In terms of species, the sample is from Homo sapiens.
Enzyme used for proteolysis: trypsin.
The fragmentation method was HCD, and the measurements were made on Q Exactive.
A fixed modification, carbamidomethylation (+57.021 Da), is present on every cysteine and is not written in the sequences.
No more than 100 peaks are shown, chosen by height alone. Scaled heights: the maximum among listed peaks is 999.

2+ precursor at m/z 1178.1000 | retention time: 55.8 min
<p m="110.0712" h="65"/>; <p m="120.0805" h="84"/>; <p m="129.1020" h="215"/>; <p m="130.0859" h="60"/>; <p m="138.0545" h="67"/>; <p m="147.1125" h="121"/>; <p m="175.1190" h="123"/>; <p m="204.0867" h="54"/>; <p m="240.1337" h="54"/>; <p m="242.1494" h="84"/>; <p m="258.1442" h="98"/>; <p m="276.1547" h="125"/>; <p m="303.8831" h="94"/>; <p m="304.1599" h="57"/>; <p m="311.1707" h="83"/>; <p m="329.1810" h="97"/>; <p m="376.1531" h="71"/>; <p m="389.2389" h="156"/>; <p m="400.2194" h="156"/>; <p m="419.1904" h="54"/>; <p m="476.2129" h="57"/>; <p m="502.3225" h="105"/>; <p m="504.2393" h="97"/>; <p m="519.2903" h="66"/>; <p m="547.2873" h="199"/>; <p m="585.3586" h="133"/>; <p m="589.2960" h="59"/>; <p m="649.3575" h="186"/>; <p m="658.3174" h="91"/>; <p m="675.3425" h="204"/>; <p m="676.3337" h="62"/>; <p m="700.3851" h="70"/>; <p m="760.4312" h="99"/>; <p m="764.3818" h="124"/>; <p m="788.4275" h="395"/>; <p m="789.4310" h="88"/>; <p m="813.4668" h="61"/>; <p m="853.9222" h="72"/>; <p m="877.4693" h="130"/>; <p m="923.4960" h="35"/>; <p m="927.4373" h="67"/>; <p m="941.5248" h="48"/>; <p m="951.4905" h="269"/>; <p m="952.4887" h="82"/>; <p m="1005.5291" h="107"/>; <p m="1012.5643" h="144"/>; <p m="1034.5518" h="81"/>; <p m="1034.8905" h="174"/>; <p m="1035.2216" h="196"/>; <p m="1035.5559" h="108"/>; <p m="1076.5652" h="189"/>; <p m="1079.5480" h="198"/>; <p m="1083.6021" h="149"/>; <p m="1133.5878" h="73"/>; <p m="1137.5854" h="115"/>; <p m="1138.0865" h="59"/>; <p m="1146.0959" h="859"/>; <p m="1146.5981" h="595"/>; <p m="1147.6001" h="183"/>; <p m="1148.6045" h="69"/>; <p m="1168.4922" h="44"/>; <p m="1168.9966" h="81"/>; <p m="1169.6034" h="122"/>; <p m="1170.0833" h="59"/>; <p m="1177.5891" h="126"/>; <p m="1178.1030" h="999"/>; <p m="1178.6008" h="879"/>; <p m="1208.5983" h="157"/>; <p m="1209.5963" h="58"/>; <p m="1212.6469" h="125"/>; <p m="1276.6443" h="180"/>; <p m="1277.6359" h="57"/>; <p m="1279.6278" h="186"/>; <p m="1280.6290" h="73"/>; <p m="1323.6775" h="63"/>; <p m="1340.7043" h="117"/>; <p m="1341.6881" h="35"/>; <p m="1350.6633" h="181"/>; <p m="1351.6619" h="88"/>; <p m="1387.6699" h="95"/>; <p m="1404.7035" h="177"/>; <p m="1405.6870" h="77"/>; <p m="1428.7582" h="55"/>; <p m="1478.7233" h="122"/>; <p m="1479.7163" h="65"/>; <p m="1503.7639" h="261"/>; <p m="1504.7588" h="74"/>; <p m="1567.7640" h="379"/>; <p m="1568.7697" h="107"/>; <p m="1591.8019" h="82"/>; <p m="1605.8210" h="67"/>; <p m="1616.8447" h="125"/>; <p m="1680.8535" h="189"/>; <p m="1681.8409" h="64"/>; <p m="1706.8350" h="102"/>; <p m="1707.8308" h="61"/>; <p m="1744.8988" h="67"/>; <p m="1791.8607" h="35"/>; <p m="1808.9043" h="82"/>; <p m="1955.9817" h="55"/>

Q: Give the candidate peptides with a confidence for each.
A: KAEAFQLYQEAAQLDM[Oxidation]LLEK
ID confidence: 99%
Other candidates: none

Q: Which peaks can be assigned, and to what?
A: Imm-F 120.08; y1-H2O 129.10; y1-NH3 130.09; y1 147.11; int(QL) 242.15; y2-H2O 258.14; y2 276.15; b3-H2O 311.17; b3 329.18; int(LDM[Oxidation]) 376.15; y3 389.24; b4 400.22; int(AEAF) 419.19; int(EAFQ) 476.21; y4 502.32; a5 519.29; b5 547.29; y5-CH4SO 585.36; y5 649.36; b6-NH3 658.32; b6 675.34; y6-CH4SO 700.39; a7 760.43; y6 764.38; b7 788.43; b7 isotope 789.43; y7-CH4SO 813.47; b15++ 853.92; y7 877.47; a8 923.50; b16++ 927.44; y8-CH4SO 941.52; b8 951.49; b8 isotope 952.49; y8 1005.53; y9-CH4SO 1012.56; y9 1076.57; b9 1079.55; y10-CH4SO 1083.60; precursor-CH4SO++ 1146.10; precursor-CH4SO++ isotope 1146.60; precursor++ 1178.10; precursor++ isotope 1178.60; b10 1208.60; b10 isotope 1209.60; y11-CH4SO 1212.65; y11 1276.64; b11 1279.63; b11 isotope 1280.63; y12-CH4SO 1340.70; b12 1350.66; b12 isotope 1351.66; y12-NH3 1387.67; y12 1404.70; b13 1478.72; b13 isotope 1479.72; y13-CH4SO 1503.76; y13-CH4SO isotope 1504.76; y13 1567.76; y13 isotope 1568.77; b14 1591.80; y14-CH4SO 1616.84; y14 1680.85; b15 1706.84; b15 isotope 1707.83; y15-CH4SO 1744.90; y15 1808.90; y16 1955.98

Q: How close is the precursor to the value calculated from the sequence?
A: With a calculated m/z of 1178.0987, the error comes to +1.1 ppm.